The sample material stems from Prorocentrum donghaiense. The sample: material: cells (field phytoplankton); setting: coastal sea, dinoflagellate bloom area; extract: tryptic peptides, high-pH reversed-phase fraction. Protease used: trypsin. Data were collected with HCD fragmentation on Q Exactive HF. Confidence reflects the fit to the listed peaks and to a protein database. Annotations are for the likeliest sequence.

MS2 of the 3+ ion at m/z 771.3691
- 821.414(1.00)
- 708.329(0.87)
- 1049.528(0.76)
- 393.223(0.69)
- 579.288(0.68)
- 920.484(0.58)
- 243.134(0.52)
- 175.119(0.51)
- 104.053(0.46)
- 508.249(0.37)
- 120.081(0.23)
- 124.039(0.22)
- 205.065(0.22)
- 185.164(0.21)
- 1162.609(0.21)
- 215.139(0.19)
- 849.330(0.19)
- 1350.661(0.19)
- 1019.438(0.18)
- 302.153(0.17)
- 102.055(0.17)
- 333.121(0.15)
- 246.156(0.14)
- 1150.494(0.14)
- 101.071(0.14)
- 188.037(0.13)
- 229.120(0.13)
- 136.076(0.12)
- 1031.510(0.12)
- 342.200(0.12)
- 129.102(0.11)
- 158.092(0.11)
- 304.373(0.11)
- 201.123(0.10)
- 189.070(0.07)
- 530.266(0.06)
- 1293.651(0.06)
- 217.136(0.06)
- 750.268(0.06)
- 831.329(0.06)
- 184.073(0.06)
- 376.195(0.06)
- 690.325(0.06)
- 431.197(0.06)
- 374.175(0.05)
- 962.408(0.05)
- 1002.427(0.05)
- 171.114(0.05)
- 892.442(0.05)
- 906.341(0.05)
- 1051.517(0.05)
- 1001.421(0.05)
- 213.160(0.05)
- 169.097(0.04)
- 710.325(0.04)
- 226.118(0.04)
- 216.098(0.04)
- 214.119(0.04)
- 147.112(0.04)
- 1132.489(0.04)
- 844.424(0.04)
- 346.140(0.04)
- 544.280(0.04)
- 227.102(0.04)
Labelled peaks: 175.119 y(1) +R | 246.156 y(2) +A | 393.223 y(3) +F | 508.249 y(4) +D | 579.288 y(5) +A | 708.329 y(6) +E | 821.414 y(7) +I | 920.484 y(8) +V | 1049.528 y(9) +E | 1162.609 y(10) +I | 1293.651 y(11) +M | 1350.661 y(12) +G | 205.065 b(2) +GM[Oxidation] | 333.121 b(3) +Q | 750.268 b(8) | 849.330 b(9) +V | 962.408 b(10) +I | 1019.438 b(11) +G | 1150.494 b(12) +M | 158.092 y(1)-NH3 | 376.195 y(3)-NH3 | 690.325 y(6)-H2O | 1031.510 y(9)-H2O | 831.329 b(9)-H2O | 1001.421 b(11)-H2O | 1002.427 b(11)-NH3 | 1132.489 b(12)-H2O | 171.114 int. IG | 185.164 int. VI-CO | 189.070 int. GM | 201.123 int. EV-CO | 213.160 int. VI | 214.119 int. GGV | 215.139 int. IE-CO | 216.098 int. QS | 229.120 int. EV | 243.134 int. IE | 302.153 int. IGM | 342.200 int. IEV | 374.175 int. MIE | 431.197 int. GMIE | 101.071 imm Q | 102.055 imm E | 104.053 imm M | 120.081 imm F
Sequence: GM[Oxidation]QSESGGVIGMIEVIEADFAR, 99%
Modified residues: oxidation on M2; Chemical formula: C97H158N26O35S2; Calculated mass: 2311.0824 Da; Mass error: +1.3 ppm; Cleavages seen: 16 of 21; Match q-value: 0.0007